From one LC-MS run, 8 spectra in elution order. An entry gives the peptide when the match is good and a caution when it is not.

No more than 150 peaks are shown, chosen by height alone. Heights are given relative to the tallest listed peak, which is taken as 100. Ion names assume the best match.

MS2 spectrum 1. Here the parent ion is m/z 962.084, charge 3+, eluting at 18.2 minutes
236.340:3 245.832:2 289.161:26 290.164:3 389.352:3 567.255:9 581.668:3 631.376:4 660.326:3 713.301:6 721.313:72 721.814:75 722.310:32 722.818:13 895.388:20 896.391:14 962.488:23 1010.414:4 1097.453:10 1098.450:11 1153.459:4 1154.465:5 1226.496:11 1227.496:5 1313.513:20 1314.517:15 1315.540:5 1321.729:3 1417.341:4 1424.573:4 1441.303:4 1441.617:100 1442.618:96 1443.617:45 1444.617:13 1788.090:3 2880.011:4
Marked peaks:
289.161: y2
1313.513: b12
1314.517: b12 isotope
1098.450: y9 isotope
1097.453: y9
290.164: y2 isotope
Rank 1: M(+15.99)DGMDRVSHPGNSLC(+57.02)LAC(+57.02)DMMSLNR with an M+1 precursor (very low, 30%); or MDGM(+15.99)DRVSHPGNSLC(+57.02)LAC(+57.02)DMMSLNR with an M+1 precursor (very low, 15%)

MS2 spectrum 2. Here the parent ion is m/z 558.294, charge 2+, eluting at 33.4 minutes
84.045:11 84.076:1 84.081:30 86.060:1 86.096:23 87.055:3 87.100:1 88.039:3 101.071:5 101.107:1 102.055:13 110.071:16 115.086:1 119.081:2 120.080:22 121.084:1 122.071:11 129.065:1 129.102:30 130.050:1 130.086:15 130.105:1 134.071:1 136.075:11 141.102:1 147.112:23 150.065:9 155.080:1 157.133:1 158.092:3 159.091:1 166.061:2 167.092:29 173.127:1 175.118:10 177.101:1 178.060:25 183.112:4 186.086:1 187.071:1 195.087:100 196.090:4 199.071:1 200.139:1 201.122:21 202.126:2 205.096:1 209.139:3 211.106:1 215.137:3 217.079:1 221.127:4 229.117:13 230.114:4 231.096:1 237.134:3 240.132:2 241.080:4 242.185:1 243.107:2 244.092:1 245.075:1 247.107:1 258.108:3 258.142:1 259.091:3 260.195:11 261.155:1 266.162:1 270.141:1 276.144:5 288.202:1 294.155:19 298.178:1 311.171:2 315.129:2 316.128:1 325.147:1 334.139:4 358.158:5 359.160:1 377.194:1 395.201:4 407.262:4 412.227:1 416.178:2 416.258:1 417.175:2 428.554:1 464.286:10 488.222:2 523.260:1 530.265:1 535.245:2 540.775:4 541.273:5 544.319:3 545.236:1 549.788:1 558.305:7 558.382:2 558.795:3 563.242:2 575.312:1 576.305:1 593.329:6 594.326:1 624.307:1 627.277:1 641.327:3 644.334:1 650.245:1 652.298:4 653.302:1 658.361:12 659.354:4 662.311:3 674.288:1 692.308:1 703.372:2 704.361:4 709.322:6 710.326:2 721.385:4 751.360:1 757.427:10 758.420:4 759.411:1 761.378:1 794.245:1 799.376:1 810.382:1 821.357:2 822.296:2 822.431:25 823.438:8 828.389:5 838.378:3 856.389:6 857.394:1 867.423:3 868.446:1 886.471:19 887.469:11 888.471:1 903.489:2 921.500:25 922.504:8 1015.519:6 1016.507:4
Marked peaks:
86.096: immonium L/I
201.122: a2
886.471: y7
229.117: b2
102.055: immonium E
658.361: y5
887.469: y7 isotope
84.045: immonium E-18
757.427: y6
175.118: y1
1015.519: y8
101.071: immonium Q
358.158: b3
87.055: immonium N
544.319: y4
641.327: y5-17
158.092: y1-17
202.126: a2 isotope
87.100: immonium L/I isotope
888.471: y7 2nd isotope
359.160: b3 isotope
211.106: b2-18
416.258: y3
288.202: y2
Rank 1: VEEVNQQLR with an M+1 precursor (high, 90%)
Elemental formula: C46H79N15O17
Taxon: Mytilus edulis
Residues whose order the peaks leave open: none

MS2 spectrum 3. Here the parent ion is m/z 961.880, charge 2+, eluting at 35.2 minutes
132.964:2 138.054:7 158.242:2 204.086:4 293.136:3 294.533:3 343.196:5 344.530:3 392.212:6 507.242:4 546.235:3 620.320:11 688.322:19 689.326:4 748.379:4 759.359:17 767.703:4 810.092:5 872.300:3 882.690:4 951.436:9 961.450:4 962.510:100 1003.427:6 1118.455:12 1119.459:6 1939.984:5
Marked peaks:
688.322: y6
759.359: y7
1118.455: y10
1119.459: y10 isotope
1003.427: y9
689.326: y6 isotope
Rank 1: QTDTDNEDEDAPEEASR with an M+1 precursor (high, 85%)
Elemental formula: C73H112N22O39
Residues whose order the peaks leave open: Q1-E7, E9-D10, P12-R17

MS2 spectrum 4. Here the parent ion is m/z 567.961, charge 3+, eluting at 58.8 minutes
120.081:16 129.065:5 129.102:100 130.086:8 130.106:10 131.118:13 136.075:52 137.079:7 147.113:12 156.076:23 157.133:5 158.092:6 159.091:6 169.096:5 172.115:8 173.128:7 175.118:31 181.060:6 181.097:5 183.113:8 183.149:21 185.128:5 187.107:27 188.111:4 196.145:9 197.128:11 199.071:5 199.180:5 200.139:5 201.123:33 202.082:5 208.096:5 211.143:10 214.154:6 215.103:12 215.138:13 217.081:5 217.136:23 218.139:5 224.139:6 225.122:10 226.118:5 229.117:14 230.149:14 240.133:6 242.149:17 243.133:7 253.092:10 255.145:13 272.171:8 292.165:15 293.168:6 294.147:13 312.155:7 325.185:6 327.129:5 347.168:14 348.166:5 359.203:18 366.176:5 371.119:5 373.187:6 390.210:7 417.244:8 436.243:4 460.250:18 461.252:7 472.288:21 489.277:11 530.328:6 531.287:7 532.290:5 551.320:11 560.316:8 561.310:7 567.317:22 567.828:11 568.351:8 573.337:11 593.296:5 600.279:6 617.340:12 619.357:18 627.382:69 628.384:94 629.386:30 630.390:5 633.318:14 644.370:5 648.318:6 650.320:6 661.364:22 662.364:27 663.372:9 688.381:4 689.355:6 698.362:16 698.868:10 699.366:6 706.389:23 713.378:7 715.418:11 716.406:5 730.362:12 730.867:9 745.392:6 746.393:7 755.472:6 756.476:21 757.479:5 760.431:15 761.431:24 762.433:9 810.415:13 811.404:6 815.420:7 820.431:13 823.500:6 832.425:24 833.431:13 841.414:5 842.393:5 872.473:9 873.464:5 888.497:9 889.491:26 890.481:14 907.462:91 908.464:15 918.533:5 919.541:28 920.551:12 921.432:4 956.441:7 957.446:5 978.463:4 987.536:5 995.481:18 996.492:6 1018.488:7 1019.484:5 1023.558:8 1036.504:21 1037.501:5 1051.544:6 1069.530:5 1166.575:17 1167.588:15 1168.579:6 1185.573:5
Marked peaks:
136.075: immonium Y
175.118: y1
832.425: y7
706.389: b6
995.481: y8
242.149: b2
833.431: y7 isotope
730.362: y12^2
617.340: y5
551.320: b5-18
489.277: y4
225.122: b2-17
730.867: y12^2 isotope
137.079: immonium Y isotope
390.210: y3
746.393: y6 isotope
224.139: b2-18
689.355: b6-17
373.187: y3-17
996.492: y8 isotope
745.392: y6
214.154: a2
158.092: y1-17
688.381: b6-18
978.463: y8-17
Rank 1: QLVIDHYSQQVQSR with an M+1 precursor (very high, 99%)
Elemental formula: C73H117N23O24
Taxon: Mytilus edulis
Residues whose order the peaks leave open: Q1-L2, V3-H6, Q12-S13

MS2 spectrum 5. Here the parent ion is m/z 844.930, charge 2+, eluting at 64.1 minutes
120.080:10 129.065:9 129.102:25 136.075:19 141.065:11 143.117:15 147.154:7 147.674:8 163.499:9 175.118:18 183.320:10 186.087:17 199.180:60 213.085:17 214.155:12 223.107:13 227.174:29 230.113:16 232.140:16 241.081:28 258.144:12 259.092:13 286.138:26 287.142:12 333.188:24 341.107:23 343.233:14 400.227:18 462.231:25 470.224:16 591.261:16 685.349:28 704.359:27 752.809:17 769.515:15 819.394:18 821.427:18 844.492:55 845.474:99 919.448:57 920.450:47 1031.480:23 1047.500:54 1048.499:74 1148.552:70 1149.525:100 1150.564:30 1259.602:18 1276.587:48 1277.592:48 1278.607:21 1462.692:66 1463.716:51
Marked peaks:
1148.552: y10
199.180: a2
919.448: y8
1047.500: y9
1277.592: y11
920.450: y8 isotope
227.174: b2
704.359: y6
462.231: y4
333.188: y3
175.118: y1
232.140: y2
Rank 1: ILGQQ(+0.98)TQTNLEETGR (moderate, 75%); or ILGQQTQ(+0.98)TNLEETGR (very low, 15%); or ILGQQTQTN(+0.98)LEETGR (very low, 5%)
Taxon: Mytilus edulis

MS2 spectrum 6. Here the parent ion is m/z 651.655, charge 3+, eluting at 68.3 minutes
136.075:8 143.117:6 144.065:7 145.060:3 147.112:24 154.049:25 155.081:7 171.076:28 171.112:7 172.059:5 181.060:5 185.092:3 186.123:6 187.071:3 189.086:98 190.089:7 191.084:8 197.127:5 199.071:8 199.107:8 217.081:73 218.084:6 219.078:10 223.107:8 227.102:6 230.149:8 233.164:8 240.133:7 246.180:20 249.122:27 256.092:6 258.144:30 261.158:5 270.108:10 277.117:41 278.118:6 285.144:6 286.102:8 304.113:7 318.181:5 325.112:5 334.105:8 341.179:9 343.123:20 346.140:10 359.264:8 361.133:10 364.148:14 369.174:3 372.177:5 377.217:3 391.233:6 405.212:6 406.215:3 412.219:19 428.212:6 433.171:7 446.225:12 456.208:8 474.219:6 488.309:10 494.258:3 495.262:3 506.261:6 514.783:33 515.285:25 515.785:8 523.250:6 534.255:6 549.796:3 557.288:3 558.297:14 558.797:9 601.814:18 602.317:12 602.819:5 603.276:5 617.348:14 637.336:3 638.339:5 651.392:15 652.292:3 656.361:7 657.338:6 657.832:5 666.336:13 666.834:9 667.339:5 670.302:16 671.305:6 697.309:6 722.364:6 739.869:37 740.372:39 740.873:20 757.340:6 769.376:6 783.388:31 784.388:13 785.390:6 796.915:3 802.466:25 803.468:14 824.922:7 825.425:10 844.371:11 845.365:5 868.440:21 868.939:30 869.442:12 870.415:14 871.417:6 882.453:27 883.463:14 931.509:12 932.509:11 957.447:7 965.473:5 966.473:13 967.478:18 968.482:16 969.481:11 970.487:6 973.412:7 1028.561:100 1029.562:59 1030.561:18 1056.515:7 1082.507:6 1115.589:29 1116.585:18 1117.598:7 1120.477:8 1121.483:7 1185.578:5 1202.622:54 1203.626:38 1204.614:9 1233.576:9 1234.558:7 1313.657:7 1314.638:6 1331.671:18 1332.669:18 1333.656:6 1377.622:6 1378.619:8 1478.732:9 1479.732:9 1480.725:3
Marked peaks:
1028.561: y9
189.086: a2
217.081: b2
1029.562: y9 isotope
1202.622: y11
277.117: int FE
740.372: y13^2 isotope
1203.626: y11 isotope
739.869: y13^2
514.783: y9^2
868.939: y16^2 isotope
258.144: int KE
1115.589: y10
249.122: int FE-28
802.466: y7
515.285: y9^2 isotope
147.112: y1
868.440: y16^2
343.123: b4-18
740.873: y13^2 2nd isotope
246.180: y2
412.219: int PEGK
1332.669: y12 isotope
601.814: y11^2
1331.671: y12
1030.561: y9 2nd isotope
1116.585: y10 isotope
670.302: int PEGKEE
558.297: y10^2
364.148: int FES
617.348: y5
803.468: y7 isotope
666.336: y12^2
602.317: y11^2 isotope
446.225: a5
869.442: y16^2 2nd isotope
931.509: y8
932.509: y8 isotope
361.133: b4
825.425: y15^2 isotope
346.140: int FES-18
488.309: y4
558.797: y10^2 isotope
666.834: y12^2 isotope
1479.732: y13 isotope
1478.732: y13
199.071: b2-18
456.208: b5-18
199.107: int PE-28
359.264: y3
233.164: int IF-28
230.149: int KE-28
515.785: y9^2 2nd isotope
286.102: b3-18
824.922: y15^2
1313.657: y12-18
171.112: int GI
304.113: b3
240.133: int KE-18
1117.598: y10 2nd isotope
190.089: a2 isotope
474.219: b5
218.084: b2 isotope
227.102: int PE
671.305: int PEGKEE isotope
143.117: int GI-28
405.212: int SGIF
186.123: int GK
278.118: int FE isotope
1314.638: y12-17
603.276: b6-18
261.158: int IF
372.177: int EEI
667.339: y12^2 2nd isotope
318.181: int GIF
602.819: y11^2 2nd isotope
406.215: int SGIF isotope
145.060: int SG
1480.725: y13 2nd isotope
187.071: int EG
185.092: int SP
Rank 1: SESGIFESSPEGKEEIVK with an M+1 precursor (very high, 99%)
Elemental formula: C84H134N20O33
Taxon: Mytilus edulis
Residues whose order the peaks leave open: S1-E2, G12-K13

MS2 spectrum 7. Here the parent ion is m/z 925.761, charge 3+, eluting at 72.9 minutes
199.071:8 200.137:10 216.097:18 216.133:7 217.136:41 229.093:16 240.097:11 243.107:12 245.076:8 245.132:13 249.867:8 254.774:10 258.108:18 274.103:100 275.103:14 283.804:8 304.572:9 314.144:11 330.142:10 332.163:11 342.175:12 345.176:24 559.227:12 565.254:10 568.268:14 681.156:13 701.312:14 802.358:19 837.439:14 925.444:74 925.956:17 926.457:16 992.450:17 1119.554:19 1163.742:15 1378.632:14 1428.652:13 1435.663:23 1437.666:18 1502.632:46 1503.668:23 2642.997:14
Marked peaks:
274.103: b3
1502.632: b14
802.358: b8
701.312: b7
342.175: int NNI
559.227: y5-17
330.142: int TNN
Rank 1: SADVEQATDEQEKAPIATNEATNNID with an M+1 precursor (low, 55%)

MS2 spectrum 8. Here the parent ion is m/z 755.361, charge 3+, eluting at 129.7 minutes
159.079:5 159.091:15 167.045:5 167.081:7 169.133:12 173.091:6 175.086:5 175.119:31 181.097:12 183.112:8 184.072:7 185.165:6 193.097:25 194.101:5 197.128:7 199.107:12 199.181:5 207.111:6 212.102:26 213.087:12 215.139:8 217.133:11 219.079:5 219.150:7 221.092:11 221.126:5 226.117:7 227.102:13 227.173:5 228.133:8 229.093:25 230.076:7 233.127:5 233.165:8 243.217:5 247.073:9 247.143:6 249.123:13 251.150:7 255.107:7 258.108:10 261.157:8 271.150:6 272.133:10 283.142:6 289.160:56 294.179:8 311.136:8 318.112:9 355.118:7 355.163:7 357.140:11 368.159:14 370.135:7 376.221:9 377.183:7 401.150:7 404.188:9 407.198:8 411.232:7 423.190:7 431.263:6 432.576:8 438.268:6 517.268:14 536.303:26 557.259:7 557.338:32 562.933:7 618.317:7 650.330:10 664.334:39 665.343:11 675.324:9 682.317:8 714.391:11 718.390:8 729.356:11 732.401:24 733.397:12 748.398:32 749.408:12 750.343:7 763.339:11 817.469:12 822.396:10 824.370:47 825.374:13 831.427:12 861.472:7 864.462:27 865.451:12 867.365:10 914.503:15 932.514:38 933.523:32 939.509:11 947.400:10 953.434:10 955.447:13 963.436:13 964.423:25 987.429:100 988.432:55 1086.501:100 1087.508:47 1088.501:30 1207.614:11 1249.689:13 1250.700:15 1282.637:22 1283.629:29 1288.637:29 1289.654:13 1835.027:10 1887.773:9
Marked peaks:
1086.501: y8
987.429: y7
289.160: y2
988.432: y7 isotope
1087.508: y8 isotope
824.370: y6
664.334: y5
175.119: y1
193.097: a2
964.423: b9-17
1282.637: y10
368.159: b3
517.268: y4
963.436: b9-18
825.374: y6 isotope
763.339: b7-17
221.092: b2
272.133: y2-17
404.188: y3
271.150: y2-18
194.101: a2 isotope
Rank 1: GYFLNNASNPVVYC(+57.02)FLDNR with an M+1 precursor (very high, 98%)
Elemental formula: C102H147N27O30S
Taxon: Mytilus edulis
Residues whose order the peaks leave open: G1-Y2, L4-N9, P10-V11

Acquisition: Sample organism: Mytilus edulis. Digested with trypsin. Instrument for these spectra: Q Exactive.